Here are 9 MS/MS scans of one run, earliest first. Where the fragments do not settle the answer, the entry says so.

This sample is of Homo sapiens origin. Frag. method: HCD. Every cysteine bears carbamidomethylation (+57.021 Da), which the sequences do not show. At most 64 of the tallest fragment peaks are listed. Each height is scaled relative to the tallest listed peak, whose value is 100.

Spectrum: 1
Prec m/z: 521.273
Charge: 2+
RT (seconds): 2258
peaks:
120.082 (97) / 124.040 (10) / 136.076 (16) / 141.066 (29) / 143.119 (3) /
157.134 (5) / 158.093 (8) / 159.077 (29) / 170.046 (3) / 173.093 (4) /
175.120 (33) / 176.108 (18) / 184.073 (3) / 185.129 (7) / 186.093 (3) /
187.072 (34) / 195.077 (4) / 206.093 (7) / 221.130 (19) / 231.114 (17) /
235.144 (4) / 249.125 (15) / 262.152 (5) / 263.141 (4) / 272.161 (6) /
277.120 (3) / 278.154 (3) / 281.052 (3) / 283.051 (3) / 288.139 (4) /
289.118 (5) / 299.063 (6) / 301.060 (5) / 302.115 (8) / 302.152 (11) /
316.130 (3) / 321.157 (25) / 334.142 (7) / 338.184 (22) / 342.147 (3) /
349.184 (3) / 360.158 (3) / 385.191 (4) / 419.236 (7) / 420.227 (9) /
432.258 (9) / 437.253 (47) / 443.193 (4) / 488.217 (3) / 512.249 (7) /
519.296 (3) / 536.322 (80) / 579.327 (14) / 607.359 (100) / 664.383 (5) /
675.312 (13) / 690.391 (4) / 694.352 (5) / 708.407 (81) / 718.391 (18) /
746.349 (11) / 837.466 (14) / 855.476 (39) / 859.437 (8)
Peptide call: GEFTAVVYR (prob. 99%)
Backbone bonds with an ion: 7 of 8; Order not fixed by the main ion series: G1-E2
What each peak is:
mz,ion
120.082,F immonium
136.076,Y immonium
158.093,y1-NH3
159.077,a2
173.093,int(TA)
175.120,y1
187.072,b2
221.130,int(FT-CO)
231.114,int(FT-H2O)
235.144,int(VY-CO)
249.125,int(FT)
263.141,int(VY)
272.161,int(TAV)
277.120,int(EF)
316.130,b3-H2O
321.157,y2-NH3
334.142,b3
338.184,y2
419.236,y7-H2O++
420.227,y3-NH3
437.253,y3
488.217,b5-H2O
519.296,y4-NH3
536.322,y4
607.359,y5
690.391,y6-H2O
708.407,y6
837.466,y7-H2O
855.476,y7

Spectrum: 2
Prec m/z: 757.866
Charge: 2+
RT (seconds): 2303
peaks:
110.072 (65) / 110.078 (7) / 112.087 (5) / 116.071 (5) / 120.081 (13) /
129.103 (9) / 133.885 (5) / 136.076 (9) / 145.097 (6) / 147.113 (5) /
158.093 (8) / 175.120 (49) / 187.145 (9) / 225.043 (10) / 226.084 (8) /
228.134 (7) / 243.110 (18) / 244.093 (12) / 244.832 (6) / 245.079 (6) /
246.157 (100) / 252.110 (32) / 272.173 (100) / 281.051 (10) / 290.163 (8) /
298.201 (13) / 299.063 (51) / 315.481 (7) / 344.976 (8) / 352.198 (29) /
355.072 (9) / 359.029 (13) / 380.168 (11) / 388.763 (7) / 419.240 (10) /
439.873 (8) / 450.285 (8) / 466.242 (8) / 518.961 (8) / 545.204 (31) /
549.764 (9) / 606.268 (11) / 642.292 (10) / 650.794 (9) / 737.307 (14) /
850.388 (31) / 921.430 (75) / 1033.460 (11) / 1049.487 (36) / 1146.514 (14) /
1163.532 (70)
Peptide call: TLHNQALMNMDAR (prob. 99%)
Backbone bonds with an ion: 9 of 12; Order not fixed by the main ion series: T1-L2, N9-D11
What each peak is:
mz,ion
110.072,H immonium
112.087,R-NH3 immonium
158.093,y1-NH3
175.120,y1
187.145,a2
243.110,int(NQ)
246.157,y2
252.110,int(HN)
352.198,b3
380.168,int(HNQ)
466.242,b4
606.268,y5
642.292,y11-NH3++
650.794,y11++
737.307,y6
850.388,y7
921.430,y8
1049.487,y9
1146.514,y10-NH3
1163.532,y10

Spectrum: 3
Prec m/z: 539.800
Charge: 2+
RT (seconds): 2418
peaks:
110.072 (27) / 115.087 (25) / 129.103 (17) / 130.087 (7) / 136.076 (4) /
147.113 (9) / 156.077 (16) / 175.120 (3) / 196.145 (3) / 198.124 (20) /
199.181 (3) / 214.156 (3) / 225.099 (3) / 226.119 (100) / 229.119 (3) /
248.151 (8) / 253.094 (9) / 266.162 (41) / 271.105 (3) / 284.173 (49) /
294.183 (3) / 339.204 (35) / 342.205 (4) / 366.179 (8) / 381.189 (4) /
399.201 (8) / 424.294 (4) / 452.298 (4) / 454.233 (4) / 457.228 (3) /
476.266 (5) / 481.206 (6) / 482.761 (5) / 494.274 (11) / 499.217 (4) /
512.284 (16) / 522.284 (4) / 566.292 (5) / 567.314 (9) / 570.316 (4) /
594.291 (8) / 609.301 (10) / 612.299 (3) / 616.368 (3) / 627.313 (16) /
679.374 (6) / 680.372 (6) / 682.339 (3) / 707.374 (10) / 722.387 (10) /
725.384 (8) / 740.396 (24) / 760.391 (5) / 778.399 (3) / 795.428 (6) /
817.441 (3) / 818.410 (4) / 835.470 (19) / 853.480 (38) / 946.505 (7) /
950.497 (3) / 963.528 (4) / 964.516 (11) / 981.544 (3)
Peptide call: PQLIDLDHK (prob. 99%)
Backbone bonds with an ion: 8 of 8; Order not fixed by the main ion series: none
What each peak is:
mz,ion
110.072,H immonium
129.103,y1-H2O
130.087,y1-NH3
147.113,y1
198.124,a2
225.099,int(DH-CO)
226.119,b2
229.119,int(ID)
253.094,int(DH)
266.162,y2-H2O
284.173,y2
339.204,b3
342.205,int(LID)
366.179,int(LDH)
381.189,y3-H2O
399.201,y3
457.228,int(IDLD)
481.206,int(DLDH)
482.761,y8-NH3++
494.274,y4-H2O
512.284,y4
567.314,b5
609.301,y5-H2O
627.313,y5
722.387,y6-H2O
740.396,y6
778.399,b7-NH3
795.428,b7
835.470,y7-H2O
853.480,y7
963.528,y8-H2O
964.516,y8-NH3
981.544,y8

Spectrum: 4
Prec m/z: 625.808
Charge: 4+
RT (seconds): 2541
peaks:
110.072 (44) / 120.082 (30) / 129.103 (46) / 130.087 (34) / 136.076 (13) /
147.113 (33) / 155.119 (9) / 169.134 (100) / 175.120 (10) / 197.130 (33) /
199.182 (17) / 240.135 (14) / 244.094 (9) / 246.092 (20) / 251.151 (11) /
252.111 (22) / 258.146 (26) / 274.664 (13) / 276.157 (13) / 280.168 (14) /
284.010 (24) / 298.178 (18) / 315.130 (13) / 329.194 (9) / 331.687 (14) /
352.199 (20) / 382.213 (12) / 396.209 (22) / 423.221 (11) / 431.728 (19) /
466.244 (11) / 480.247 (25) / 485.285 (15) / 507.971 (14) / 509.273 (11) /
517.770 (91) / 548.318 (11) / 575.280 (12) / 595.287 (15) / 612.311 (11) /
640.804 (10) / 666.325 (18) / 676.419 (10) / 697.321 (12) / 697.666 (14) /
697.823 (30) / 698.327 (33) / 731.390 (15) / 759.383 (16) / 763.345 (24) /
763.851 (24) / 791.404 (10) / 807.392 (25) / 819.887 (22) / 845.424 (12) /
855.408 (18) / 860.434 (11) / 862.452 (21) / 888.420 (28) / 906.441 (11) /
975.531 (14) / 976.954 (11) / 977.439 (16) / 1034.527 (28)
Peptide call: PVTLHNQ[Deamidated]ALMNMDARPTEGFEK (prob. 65%); else PVTLHN[Deamidated]QALMNMDARPTEGFEK (prob. 30%)
What each peak is under the best match:
mz,ion
110.072,H immonium
120.082,F immonium
129.103,y1-H2O
130.087,y1-NH3
147.113,y1
169.134,a2
197.130,b2
244.094,int(NQ[Deamidated])
246.092,int(MN)
251.151,int(LH)
252.111,int(HN)
258.146,y2-H2O
274.664,b5++
276.157,y2
280.168,b3-H2O
298.178,b3
315.130,int(NQ[Deamidated]A)
331.687,b6++
352.199,int(TLH)
396.209,b7++
423.221,y3
431.728,b8++
466.244,int(TLHN)
480.247,y4
517.770,y9++
548.318,b5
575.280,y10++
640.804,y11++
697.321,y18+++
697.823,y12++
698.327,y12++ isotope
763.345,y13++
763.851,y13++ isotope
791.404,b7
807.392,y7
819.887,y14++
845.424,b8-NH3
855.408,y15++
862.452,b8
975.531,b9
976.954,y17++
1034.527,y9

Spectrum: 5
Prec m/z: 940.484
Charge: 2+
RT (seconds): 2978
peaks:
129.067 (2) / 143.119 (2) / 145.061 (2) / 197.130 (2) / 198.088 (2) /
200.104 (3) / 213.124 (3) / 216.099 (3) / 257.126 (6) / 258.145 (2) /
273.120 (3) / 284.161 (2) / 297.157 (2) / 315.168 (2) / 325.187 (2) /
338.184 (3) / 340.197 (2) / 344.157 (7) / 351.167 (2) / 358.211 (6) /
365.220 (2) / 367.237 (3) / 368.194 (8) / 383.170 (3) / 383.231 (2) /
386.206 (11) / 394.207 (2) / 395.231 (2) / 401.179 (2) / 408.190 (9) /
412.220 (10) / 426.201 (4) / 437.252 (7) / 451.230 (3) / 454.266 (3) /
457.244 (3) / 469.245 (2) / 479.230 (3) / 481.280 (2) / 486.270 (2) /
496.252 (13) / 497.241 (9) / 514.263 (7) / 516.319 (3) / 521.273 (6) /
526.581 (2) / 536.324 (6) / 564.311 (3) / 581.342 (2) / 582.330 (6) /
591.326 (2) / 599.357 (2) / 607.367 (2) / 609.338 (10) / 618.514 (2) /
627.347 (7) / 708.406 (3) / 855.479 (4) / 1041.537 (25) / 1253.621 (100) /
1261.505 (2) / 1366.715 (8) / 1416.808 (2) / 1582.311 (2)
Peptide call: GLSGAQIPDGEFTAVVYR (prob. 99%)
Backbone bonds with an ion: 12 of 17; Order not fixed by the main ion series: G1-S3, P8-D9, G10-E11, Y17-R18
What each peak is:
mz,ion
129.067,int(GA)
143.119,a2
145.061,int(SG)
198.088,int(SGA-H2O)
200.104,int(AQ)
216.099,int(SGA)
257.126,int(GAQ)
258.145,b3
297.157,b4-H2O
315.168,b4
338.184,y2
344.157,int(SGAQ)
358.211,a5
368.194,b5-H2O
386.206,b5
437.252,y3
486.270,a6
496.252,b6-H2O
497.241,b6-NH3
514.263,b6
521.273,y9++
536.324,y4
599.357,a7
607.367,y5
609.338,b7-H2O
627.347,b7
708.406,y6
855.479,y7
1041.537,y9
1253.621,y11
1366.715,y12

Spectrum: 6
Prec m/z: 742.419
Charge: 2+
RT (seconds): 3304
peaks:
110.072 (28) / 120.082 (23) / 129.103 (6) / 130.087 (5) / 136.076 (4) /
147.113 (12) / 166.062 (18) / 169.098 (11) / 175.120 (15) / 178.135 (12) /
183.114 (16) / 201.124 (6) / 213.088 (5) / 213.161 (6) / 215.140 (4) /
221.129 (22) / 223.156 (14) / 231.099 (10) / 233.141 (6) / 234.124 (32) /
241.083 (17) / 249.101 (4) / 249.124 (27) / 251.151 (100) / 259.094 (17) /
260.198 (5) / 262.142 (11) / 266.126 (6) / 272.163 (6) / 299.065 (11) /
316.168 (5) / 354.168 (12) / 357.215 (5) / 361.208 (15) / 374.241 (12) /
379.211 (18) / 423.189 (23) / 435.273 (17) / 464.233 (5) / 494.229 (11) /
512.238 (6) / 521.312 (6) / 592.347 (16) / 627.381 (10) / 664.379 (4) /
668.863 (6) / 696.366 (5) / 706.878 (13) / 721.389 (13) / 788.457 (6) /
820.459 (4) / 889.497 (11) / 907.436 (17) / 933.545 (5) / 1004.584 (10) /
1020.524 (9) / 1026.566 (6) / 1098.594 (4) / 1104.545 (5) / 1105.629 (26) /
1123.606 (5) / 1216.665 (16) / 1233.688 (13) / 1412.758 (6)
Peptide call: LHQTALVEAFNLK (prob. 99%)
Backbone bonds with an ion: 11 of 12; Order not fixed by the main ion series: L1-H2
What each peak is:
mz,ion
110.072,H immonium
120.082,F immonium
129.103,y1-H2O
130.087,y1-NH3
147.113,y1
213.161,int(LV)
223.156,a2
233.141,b2-H2O
251.151,b2
260.198,y2
266.126,int(HQ)
357.215,y3-NH3
374.241,y3
379.211,b3
521.312,y4
592.347,y5
664.379,b6
721.389,y6
820.459,y7
933.545,y8
1004.584,y9
1105.629,y10
1216.665,y11-NH3
1233.688,y11

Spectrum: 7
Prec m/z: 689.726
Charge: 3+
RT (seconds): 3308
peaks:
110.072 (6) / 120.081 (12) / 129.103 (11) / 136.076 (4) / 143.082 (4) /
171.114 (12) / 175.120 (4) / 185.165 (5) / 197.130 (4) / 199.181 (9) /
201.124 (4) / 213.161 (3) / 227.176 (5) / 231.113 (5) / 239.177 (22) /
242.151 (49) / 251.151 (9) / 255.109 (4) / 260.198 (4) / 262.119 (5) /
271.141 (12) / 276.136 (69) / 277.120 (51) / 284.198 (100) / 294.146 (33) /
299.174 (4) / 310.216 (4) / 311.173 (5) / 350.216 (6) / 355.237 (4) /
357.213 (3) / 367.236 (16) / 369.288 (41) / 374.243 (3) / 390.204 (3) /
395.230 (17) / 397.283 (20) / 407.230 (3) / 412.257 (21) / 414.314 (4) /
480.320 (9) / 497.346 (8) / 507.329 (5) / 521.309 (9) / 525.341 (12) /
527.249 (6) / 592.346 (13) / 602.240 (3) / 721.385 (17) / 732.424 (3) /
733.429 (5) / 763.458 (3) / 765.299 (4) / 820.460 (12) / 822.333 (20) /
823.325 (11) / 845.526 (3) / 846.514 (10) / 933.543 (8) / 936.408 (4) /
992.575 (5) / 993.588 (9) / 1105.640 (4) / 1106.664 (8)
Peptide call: VGNTLVLHQTALVEAFNLK (prob. 90%)
Backbone bonds with an ion: 8 of 18; Order not fixed by the main ion series: V1-N3, T4-A11, L18-K19
What each peak is:
mz,ion
110.072,H immonium
120.081,F immonium
129.103,a2
260.198,y2
271.141,b3
357.213,y3-NH3
374.243,y3
521.309,y4
592.346,y5
721.385,y6
820.460,y7
933.543,y8

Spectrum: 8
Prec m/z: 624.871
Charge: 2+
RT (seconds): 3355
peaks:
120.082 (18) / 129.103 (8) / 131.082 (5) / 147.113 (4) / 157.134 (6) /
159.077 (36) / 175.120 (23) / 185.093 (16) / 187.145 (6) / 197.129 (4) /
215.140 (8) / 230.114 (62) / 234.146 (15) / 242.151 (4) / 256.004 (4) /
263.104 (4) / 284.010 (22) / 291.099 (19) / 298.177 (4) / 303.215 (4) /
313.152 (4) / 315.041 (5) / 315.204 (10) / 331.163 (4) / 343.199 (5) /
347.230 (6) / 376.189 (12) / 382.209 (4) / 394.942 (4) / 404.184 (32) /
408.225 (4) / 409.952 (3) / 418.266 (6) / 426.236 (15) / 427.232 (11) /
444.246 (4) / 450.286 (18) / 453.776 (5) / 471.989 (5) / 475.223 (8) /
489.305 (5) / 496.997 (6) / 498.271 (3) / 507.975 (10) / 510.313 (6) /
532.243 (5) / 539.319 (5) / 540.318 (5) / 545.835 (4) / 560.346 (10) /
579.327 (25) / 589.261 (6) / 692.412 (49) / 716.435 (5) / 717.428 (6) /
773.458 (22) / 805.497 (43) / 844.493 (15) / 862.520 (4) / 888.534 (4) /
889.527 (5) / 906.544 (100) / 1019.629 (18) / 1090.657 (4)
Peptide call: TGAITLLEFKR (prob. 99%)
Backbone bonds with an ion: 9 of 10; Order not fixed by the main ion series: T1-G2
What each peak is:
mz,ion
120.082,F immonium
131.082,a2
159.077,b2
175.120,y1
187.145,int(IT-CO)
197.129,int(IT-H2O)
215.140,int(IT)
230.114,b3
242.151,int(GAI)
303.215,y2
315.204,a4
343.199,b4
426.236,b5-H2O
444.246,b5
450.286,y3
453.776,y7++
510.313,y8++
539.319,b6-H2O
545.835,y9++
579.327,y4
692.412,y5
805.497,y6
888.534,y7-H2O
906.544,y7
1019.629,y8
1090.657,y9

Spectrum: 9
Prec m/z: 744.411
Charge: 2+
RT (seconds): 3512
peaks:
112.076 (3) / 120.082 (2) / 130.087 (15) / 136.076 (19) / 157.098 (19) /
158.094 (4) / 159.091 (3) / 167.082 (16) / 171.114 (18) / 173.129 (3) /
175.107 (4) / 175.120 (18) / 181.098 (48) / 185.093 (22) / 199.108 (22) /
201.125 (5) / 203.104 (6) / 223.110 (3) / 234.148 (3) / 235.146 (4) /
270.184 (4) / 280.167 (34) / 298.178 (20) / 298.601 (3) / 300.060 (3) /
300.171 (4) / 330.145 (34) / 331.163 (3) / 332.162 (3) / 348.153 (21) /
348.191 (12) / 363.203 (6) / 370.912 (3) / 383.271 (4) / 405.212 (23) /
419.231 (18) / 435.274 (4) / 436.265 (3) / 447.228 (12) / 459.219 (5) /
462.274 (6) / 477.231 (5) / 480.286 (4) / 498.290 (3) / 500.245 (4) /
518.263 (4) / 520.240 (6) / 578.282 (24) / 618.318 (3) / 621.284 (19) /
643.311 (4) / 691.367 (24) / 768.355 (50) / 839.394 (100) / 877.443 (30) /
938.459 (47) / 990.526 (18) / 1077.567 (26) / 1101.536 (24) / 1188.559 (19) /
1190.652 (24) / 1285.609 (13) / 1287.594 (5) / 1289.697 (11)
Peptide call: PTVLSLWLTENSK (prob. 99%)
Backbone bonds with an ion: 10 of 12; Order not fixed by the main ion series: P1-T2, S12-K13
What each peak is:
mz,ion
130.087,y1-NH3
159.091,W immonium
171.114,a2
181.098,b2-H2O
199.108,b2
234.148,y2
270.184,a3
280.167,b3-H2O
298.178,b3
331.163,y3-NH3
348.191,y3
459.219,y4-H2O
477.231,y4
480.286,b5-H2O
498.290,b5
578.282,y5
691.367,y6
877.443,y7
990.526,y8
1077.567,y9
1190.652,y10
1289.697,y11